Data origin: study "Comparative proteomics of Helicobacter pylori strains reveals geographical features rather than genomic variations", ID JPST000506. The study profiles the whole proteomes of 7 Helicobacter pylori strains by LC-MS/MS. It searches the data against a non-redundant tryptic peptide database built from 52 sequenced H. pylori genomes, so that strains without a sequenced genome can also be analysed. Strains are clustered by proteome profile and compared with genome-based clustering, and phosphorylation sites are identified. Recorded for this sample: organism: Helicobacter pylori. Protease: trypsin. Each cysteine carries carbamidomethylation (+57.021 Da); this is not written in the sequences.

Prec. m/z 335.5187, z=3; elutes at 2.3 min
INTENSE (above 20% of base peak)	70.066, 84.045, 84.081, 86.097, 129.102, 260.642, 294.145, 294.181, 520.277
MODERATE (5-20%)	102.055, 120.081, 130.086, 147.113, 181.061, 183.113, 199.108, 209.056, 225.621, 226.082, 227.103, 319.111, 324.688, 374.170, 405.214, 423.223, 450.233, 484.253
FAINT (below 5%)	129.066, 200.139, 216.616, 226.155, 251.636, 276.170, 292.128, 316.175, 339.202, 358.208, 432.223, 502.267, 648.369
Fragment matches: 70.07 [immonium P], 84.05 [immonium E-H2O], 84.08 [immonium K-NH3], 86.10 [immonium L/I], 102.06 [a1], 120.08 [immonium F], 129.10 [y1-H2O], 130.09 [y1-NH3], 147.11 [y1], 199.11 [PE-CO internal], 226.08 [b2-H2O], 226.16 [KP internal], 227.10 [PE internal], 251.64 [y4-H2O(2+)], 260.64 [y4(2+)], 276.17 [y2-H2O], 294.18 [y2], 316.18 [y5-NH3(2+)], 324.69 [y5(2+)], 374.17 [PEF internal], 405.21 [y3-H2O], 423.22 [y3], 502.27 [y4-H2O], 520.28 [y4], 648.37 [y5]
Best hit: ENLKPEFK
Conf.: secure
Not ruled out: nothing close
Theoretical neutral mass: 1003.5338 Da
Precursor error: +0.4 ppm
Bond coverage: 5 of 7
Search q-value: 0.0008
Protein match: Serine hydroxymethyltransferase (glyA, P56089)
Residues: 273-280
Taxon: Helicobacter pylori
Measured neutral mass: 1003.534 Da